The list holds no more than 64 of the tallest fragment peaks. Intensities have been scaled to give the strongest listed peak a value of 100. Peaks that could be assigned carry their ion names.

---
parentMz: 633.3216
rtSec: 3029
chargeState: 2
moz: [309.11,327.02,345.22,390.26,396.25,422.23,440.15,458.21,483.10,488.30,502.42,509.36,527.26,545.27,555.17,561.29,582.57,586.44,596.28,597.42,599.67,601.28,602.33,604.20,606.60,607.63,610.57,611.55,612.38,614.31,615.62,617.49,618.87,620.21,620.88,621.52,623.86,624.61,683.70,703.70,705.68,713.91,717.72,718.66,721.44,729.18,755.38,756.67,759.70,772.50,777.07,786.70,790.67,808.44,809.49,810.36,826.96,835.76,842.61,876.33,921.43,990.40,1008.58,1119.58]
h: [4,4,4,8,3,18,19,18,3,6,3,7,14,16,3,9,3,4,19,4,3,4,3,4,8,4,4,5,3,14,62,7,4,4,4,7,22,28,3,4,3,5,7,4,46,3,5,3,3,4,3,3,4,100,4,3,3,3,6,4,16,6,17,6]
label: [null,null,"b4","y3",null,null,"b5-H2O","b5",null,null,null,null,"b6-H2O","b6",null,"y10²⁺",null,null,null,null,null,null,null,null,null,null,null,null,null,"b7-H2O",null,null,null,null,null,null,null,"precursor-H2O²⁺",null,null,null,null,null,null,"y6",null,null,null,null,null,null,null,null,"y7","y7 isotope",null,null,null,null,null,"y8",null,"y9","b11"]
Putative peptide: GSISLSSPFNEK
Estimated confidence: 99%
PTMs: none | Calculated monoisotopic mass: 1264.6299 Da | Precursor mass error: -1.0 ppm | Explained intensity: 51% | Bond coverage: 7 of 11 | Measured neutral mass: 1264.629 Da

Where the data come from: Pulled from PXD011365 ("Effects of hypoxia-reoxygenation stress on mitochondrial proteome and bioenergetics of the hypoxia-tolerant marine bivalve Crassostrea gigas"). The sample material stems from Magallana gigas. The sample: material: gill mitochondria. Digested with trypsin. Frag. method: CID. Fragment masses are of low resolution, good to about 0.5 m/z.